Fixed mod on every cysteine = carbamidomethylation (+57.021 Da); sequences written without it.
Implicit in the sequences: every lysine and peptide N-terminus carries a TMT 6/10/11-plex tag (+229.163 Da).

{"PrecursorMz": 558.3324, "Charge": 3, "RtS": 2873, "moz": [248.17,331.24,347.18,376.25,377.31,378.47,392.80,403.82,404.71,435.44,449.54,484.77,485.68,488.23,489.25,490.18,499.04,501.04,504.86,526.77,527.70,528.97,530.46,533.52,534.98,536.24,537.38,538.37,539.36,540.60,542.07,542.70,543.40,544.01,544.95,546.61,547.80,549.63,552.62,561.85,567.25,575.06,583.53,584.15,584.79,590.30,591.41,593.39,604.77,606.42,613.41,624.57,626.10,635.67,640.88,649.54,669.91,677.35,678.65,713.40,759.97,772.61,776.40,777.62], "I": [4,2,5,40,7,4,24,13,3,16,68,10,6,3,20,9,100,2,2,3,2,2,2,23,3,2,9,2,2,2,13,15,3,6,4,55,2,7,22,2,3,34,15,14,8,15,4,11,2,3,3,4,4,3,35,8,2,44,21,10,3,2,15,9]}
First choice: VTHGCIVSTIK
Certainty: very strong, 99%
Modified residues: only the fixed ones
Chemical formula: C68[13C]8H131N17[15N]2O20S
Monoisotopic mass: 1671.9748 Da
Precursor error: +0.4 ppm
Matched intensity: 48%
Backbone bonds with an ion: 7 of 10
Observed mass: 1671.975 Da
Stretches of unproven order: V1-H3, G4-C5
Interpreted peaks: {"y1": 376.25, "y2": 489.25, "y3": 590.30, "y4": 677.35, "y5": 776.40, "b3": 567.25, "b5++": 392.80, "b6++": 449.54, "b7++": 499.04, "b8++": 542.70, "a3": 539.36, "prec-H2O+++": 552.62, "y1 M+1": 377.31, "y3 M+1": 591.41}

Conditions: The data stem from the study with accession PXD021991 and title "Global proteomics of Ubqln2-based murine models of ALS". The study's record names Homo sapiens and Mus musculus. Conditions of this sample: material: hippocampus; tmt channels: Ubqln2 knockout and wild type littermates mixed; method: TMT10-plex SPS-MS3, Orbitrap Fusion; fraction: 2. Enzymatic digestion was performed using trypsin. Fragmentation was done with CID. The fragment scans are low resolution (about ±0.5 m/z).